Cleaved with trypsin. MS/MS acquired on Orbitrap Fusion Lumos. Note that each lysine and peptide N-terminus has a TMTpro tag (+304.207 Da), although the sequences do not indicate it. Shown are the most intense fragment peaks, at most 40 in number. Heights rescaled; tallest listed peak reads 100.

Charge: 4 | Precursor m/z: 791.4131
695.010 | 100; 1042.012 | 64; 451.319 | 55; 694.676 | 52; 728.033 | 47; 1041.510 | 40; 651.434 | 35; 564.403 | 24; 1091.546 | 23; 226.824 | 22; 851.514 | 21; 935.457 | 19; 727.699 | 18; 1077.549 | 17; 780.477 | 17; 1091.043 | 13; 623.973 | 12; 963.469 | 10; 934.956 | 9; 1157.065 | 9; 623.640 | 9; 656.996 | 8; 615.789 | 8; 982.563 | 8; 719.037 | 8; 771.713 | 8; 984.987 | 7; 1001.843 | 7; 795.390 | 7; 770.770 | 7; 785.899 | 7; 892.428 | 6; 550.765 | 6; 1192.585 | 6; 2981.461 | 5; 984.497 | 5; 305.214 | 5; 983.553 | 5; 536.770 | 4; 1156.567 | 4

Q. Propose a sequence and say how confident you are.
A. ENSQEAHEAIRPSDVNVMAESLK (confidence 99%)

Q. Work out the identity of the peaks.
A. 305.21 cleaved tag; 451.32 y1; 550.77 b7^2; 564.40 y2; 623.64 b14^3; 623.97 b14^3+i; 651.43 y3; 694.68 b16^3; 695.01 b16^3+i; 727.70 b17^3; 780.48 y4; 851.51 y5; 892.43 b5; 934.96 b14^2; 935.46 b14^2+i; 963.47 b6; 982.56 y6; 984.50 b15^2; 1041.51 b16^2; 1042.01 b16^2+i; 1091.04 b17^2; 1091.55 b17^2+i; 1156.57 b18^2; 1157.07 b18^2+i

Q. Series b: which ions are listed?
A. b5, b6, b7, b14, b15, b16, b17 and b18.

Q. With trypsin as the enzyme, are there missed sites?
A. No missed sites.

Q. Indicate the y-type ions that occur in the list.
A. y1, y2, y3, y4, y5 and y6.

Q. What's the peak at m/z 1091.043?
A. The signal at m/z 1091.043 is annotated b17^2: the first 17 residues (ENSQEAHEAIRPSDVNV), charge 2+.